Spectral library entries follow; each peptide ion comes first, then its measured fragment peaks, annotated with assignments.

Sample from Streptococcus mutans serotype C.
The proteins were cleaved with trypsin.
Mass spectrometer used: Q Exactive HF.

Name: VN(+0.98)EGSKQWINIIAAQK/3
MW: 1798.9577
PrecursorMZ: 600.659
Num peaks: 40
129.103 100 y1-18
130.065 19
130.086 12 y1-17
136.075 70
147.113 37 y1
157.133 13
159.092 19 immonium W
173.129 11
175.119 39
185.129 15
200.103 13
200.140 14
201.123 12
215.102 10 b2
215.849 42
215.881 49
216.132 18
228.135 12
245.078 14
257.159 12 y5-17^2+
258.144 16 y2-17
260.197 11
276.166 12
341.215 12 int(INI)
344.147 12 b3
346.211 16 y3
376.719 10
417.245 57 y4
492.242 9
530.329 35 y5
587.301 11
747.321 15
757.453 42 y7
803.378 11
831.361 12
870.548 13 y8
930.426 13 b8
940.432 34
1043.480 10
1056.606 17 y9
ID confidence: near certain